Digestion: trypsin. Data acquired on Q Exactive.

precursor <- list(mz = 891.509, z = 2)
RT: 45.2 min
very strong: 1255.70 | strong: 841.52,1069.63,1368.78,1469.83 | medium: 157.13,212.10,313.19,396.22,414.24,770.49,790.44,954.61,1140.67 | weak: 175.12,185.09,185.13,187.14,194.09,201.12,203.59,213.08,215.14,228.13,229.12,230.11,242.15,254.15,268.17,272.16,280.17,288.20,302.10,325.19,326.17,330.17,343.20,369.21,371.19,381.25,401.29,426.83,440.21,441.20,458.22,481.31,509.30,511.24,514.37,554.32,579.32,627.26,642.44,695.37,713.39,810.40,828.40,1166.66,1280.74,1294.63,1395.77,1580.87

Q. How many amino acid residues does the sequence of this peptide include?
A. Length: 16 residues.

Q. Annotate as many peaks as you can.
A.
175.12  y(1)
288.20  y(2)
401.29  y(3)
514.37  y(4)
770.49  y(6)
841.52  y(7)
954.61  y(8)
1069.63  y(9)
1140.67  y(10)
1255.70  y(11)
1368.78  y(12)
1469.83  y(13)
185.13  b(2)
313.19  b(3)
414.24  b(4)
828.40  b(8)
1580.87  y(14)-NH3
790.44  y(14)-H2O(2+)
396.22  b(4)-H2O
509.30  b(5)-H2O
695.37  b(7)-H2O
810.40  b(8)-H2O
157.13  a(2)
187.14  internal-TI-CO
201.12  internal-ID-CO
212.10  internal-QT-H2O
215.14  internal-TI
229.12  internal-ID
230.11  internal-QT
242.15  internal-IQ
302.10  internal-DAD
325.19  internal-IQT-H2O
330.17  internal-TID
343.20  internal-IQT
371.19  internal-ADIA
458.22  internal-QTID

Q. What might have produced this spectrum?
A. AIQTIDADIAQQLLLR, probability 99%